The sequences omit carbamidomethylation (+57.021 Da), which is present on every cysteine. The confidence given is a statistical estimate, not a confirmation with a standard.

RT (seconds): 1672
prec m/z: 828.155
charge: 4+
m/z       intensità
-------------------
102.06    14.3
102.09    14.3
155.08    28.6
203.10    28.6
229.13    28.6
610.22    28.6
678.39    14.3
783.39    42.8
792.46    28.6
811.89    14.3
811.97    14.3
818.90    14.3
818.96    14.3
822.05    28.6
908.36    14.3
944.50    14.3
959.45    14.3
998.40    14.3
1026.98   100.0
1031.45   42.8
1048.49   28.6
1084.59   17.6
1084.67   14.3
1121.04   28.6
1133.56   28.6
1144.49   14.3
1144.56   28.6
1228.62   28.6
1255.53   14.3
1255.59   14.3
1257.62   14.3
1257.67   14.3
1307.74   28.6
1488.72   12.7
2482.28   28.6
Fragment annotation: y7 = 783.39; y19++ = 1026.98; b2 = 203.10; b9 = 1031.45; b11 = 1257.62; b23-NH3++ = 1255.59
ID: TTDTRPAQCILPLSPNHGTFGFDGLYSESK (low, 60%); else none of these (low, 40%)
Neutral mass: 3308.591 Da

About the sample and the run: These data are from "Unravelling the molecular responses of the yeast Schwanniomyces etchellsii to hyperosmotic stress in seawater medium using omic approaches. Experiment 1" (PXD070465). Schwanniomyces etchellsii was grown in freshwater-based (YPD) or seawater-based (SW-YPD) medium and sampled at different growth stages. Proteomes were compared to find molecular features behind its halotolerance. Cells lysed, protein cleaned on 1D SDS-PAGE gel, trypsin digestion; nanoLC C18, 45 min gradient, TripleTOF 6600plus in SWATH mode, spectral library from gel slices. Conditions of this sample: organism: Schwanniomyces etchellsii; strain: CECT 11406; material: yeast cells. Peptides were generated by digestion with trypsin. The instrument in this experiment was TripleTOF 6600+.